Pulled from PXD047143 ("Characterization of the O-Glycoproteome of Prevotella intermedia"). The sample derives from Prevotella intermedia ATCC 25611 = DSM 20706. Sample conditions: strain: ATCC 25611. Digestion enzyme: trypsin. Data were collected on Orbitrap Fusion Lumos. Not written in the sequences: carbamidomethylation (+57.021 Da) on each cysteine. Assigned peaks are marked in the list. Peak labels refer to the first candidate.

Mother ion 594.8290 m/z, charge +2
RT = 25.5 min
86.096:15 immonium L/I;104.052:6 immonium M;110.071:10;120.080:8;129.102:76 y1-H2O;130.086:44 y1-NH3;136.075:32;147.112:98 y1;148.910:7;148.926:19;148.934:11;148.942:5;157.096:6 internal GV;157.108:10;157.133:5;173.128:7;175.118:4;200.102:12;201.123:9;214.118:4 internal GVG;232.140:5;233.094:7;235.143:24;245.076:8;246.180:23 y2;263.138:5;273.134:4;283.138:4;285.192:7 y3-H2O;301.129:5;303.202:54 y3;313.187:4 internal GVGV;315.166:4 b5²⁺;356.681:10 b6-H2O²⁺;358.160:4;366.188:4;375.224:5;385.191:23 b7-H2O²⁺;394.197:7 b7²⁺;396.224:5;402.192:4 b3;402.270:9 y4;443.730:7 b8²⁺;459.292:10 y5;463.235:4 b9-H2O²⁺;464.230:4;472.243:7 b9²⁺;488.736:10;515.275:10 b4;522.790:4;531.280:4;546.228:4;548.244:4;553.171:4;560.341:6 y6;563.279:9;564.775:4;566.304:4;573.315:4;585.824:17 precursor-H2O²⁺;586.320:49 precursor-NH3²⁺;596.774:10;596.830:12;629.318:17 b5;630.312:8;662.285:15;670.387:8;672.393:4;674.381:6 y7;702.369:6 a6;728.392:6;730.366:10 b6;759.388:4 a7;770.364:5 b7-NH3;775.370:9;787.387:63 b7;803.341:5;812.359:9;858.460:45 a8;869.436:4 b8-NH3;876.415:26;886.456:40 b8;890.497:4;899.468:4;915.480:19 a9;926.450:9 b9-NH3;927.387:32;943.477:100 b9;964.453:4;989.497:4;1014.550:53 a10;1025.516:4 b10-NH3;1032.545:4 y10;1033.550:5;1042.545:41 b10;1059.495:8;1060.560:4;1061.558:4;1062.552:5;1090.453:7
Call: RNMLNTGVGVK 99%
Elemental formula: C49H89N17O15S | Monoisotopic mass: 1187.6445 Da | Matched intensity: 67% | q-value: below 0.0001 | Neutral mass: 1187.643 Da